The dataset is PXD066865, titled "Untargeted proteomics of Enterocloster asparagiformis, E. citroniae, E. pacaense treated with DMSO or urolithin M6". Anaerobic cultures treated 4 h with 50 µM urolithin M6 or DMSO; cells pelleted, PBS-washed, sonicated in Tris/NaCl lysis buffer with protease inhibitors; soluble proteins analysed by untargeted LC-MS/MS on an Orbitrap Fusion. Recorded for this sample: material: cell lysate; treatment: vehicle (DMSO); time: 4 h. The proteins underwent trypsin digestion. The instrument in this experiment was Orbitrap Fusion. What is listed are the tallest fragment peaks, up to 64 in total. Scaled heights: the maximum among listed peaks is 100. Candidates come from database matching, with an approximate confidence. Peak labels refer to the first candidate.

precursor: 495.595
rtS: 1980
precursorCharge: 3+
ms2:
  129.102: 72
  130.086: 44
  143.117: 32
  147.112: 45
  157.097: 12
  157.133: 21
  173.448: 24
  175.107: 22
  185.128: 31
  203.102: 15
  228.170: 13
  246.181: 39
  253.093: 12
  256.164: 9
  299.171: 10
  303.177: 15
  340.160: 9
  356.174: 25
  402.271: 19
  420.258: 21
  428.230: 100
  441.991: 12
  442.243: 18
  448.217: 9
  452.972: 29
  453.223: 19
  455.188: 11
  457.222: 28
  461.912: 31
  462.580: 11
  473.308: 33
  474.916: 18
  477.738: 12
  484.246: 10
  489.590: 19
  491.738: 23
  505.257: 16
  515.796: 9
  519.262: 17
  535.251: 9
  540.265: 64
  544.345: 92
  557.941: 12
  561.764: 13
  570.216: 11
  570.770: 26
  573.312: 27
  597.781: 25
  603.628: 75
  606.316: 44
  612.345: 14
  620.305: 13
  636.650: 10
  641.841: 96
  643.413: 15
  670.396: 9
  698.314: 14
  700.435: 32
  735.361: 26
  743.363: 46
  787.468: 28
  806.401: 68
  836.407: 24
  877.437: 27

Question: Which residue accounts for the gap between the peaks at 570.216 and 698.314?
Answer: The difference is 128.098, which corresponds to lysine (K), residue mass 128.095.

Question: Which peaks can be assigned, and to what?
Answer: 147.112 [y1 +K], 246.181 [y2 +V], 402.271 [y4 +GV], 473.308 [y5 +A], 544.345 [y6 +A], 643.413 [y7 +V], 700.435 [y8 +G], 787.468 [y9 +S], 515.796 [y11²⁺ +DK], 573.312 [y12²⁺ +D], 641.841 [y13²⁺ +H], 428.230 [y13³⁺], 461.912 [y14³⁺ +T], 203.102 [b2 +TT], 340.160 [b3 +H], 455.188 [b4 +D], 570.216 [b5 +D], 698.314 [b6 +K], 570.770 [b12²⁺], 620.305 [b13²⁺ +V], 129.102 [y1-H2O], 130.086 [y1-NH3], 228.170 [y2-H2O], 561.764 [b12-H2O²⁺], 175.107 [a2], 489.590 [prec-H2O³⁺], 256.164 [internal GVV], 299.171 [internal GVAA]

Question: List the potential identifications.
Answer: TTHDDKSGVAAGVVK
Assignment confidence: 99%